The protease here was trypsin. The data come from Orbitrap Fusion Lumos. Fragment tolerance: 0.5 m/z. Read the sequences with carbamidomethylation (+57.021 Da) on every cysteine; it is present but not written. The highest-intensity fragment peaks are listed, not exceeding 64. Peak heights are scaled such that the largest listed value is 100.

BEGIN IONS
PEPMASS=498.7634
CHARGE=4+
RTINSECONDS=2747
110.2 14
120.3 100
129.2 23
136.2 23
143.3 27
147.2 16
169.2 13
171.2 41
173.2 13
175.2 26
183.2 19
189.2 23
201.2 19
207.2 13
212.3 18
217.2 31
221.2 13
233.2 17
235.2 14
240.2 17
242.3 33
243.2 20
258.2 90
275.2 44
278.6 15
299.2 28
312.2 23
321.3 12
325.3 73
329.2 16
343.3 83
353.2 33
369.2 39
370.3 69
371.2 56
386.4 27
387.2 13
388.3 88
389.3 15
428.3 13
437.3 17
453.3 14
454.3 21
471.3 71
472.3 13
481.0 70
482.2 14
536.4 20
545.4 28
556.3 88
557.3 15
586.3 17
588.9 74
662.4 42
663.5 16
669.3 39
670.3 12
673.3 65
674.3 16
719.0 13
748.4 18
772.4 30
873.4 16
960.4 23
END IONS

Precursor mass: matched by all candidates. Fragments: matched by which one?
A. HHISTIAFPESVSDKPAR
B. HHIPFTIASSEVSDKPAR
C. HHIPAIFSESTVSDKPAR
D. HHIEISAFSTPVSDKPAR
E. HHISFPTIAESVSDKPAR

HHIPAIFSESTVSDKPAR, listed as C.

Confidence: near certain
What each peak is: 175.2 (y1), 343.3 (y3), 471.3 (y4), 586.3 (y5), 673.3 (y6), 772.4 (y7), 873.4 (y8), 437.3 (y8^2+), 960.4 (y9), 481.0 (y9^2+), 545.4 (y10^2+), 588.9 (y11^2+), 662.4 (y12^2+), 719.0 (y13^2+), 275.2 (b2), 388.3 (b3), 556.3 (b5), 278.6 (b5^2+), 669.3 (b6), 325.3 (y3-18), 453.3 (y4-18), 454.3 (y4-17), 120.3 (imm(F)), 389.3 (b3 iso1), 472.3 (y4 iso1), 557.3 (b5 iso1), 670.3 (b6 iso1), 674.3 (y6 iso1)